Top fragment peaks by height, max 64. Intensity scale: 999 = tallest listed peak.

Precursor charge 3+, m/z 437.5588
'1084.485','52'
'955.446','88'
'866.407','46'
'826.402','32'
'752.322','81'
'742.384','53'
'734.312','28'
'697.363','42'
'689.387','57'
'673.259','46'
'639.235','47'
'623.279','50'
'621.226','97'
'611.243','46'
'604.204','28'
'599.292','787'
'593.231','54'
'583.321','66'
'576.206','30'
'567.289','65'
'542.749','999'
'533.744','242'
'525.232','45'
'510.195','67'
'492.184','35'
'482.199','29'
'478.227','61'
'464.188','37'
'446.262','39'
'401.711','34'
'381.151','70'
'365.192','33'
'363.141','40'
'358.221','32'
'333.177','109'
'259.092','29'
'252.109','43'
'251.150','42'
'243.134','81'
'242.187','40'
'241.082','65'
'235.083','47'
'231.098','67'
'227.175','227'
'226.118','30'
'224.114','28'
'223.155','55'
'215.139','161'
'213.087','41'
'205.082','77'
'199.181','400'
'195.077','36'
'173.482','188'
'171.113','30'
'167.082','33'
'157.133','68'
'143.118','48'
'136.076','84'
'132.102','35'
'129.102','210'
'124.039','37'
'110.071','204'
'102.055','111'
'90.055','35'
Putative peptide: ILEEENHIKDA (99%)
Mods: none
Molecular formula: C56H91N15O21
Theoretical neutral mass: 1309.6514 Da
Cleavages seen: 10 of 10
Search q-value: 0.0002
Protein's organism: Homo sapiens
Order taken from the database: none
Annotated peaks:
90.055	y(1)
205.082	y(2)
333.177	y(3)
446.262	y(4)
583.321	y(5)
697.363	y(6)
826.402	y(7)
955.446	y(8)
478.227	y(8)^2
1084.485	y(9)
542.749	y(9)^2
599.292	y(10)^2
227.175	b(2)
533.744	y(9)-H2O^2
199.181	a(2)
215.139	internal LE-CO
223.155	internal HI-CO
224.114	internal NH-CO
231.098	internal EE-CO
241.082	internal EE-H2O
242.187	internal IK
243.134	internal LE
251.150	internal HI
252.109	internal NH
259.092	internal EE
363.141	internal ENH-H2O
365.192	internal NHI
381.151	internal ENH
510.195	internal EENH
102.055	imm(E)
110.071	imm(H)

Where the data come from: The material is from Homo sapiens. The sample: run type: fraction series; strain: SK-N-MC expressing HLA-A*02:01; material: cells; health: Ewing sarcoma; treatment: interferon gamma; dose: 100 IU/mL; time: 24 h; extract: HLA class I peptides (bb7.2 immunoprecipitation); fraction: 2. These peptides were analyzed without prior protease digestion. Fragmentation was carried out by HCD, with Orbitrap Fusion as the instrument.